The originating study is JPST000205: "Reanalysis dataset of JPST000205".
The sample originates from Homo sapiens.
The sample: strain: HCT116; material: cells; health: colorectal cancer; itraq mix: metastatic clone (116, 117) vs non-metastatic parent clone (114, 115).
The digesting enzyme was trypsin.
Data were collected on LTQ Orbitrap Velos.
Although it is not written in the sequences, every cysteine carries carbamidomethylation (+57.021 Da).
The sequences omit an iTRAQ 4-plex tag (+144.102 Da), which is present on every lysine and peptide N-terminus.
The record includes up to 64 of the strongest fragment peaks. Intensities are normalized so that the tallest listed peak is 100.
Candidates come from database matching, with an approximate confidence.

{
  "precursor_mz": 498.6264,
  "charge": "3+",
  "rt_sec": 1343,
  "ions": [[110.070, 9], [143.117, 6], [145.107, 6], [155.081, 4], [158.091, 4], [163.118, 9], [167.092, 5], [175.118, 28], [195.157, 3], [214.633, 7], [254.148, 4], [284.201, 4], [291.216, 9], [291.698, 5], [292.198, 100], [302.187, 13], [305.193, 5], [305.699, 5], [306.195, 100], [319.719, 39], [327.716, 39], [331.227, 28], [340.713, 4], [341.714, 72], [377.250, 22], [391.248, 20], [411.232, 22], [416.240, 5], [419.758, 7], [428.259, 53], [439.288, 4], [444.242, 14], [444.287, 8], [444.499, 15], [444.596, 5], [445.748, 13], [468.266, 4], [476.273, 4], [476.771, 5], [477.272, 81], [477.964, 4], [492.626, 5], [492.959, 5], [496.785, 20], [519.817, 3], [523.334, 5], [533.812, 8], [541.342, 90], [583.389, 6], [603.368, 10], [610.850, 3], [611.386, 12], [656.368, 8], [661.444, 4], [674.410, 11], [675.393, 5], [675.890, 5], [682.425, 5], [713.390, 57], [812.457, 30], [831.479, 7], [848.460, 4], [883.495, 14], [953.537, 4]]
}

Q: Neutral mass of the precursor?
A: Mass (neutral) 1492.857 Da, computed as (m/z − 1.00728) × 3.

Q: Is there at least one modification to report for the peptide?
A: No reportable modification.

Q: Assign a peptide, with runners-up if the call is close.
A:
* KGHAVGDIPGVR [fairly confident, 90%]

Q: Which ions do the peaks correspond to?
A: imm(H) 110.07 | intact tag 145.11 | internal-PG 155.08 | y1-NH3 158.09 | y1 175.12 | y4(2+) 214.63 | internal-PGV 254.15 | b3(2+) 306.20 | b4(2+) 341.71 | b5(2+) 391.25 | y4-NH3 411.23 | b6(2+) 419.76 | y4 428.26 | b7-H2O(2+) 468.27 | b7(2+) 477.27 | parent-H2O(3+) 492.63 | parent-H2O(3+) M+1 492.96 | b8(2+) 533.81 | y5 541.34 | a3 583.39 | b10(2+) 610.85 | b3 611.39 | y6 656.37 | b4 682.43 | y7 713.39 | y8 812.46 | y9 883.50 | b7 953.54

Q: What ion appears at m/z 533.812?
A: The ion at m/z 533.812 is b8(2+), corresponding to the first 8 residues (KGHAVGDI), charge 2+.

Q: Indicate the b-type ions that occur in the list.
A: b3, b4, b5, b6, b7, b8 and b10.

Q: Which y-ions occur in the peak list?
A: y1, y4, y5, y6, y7, y8 and y9.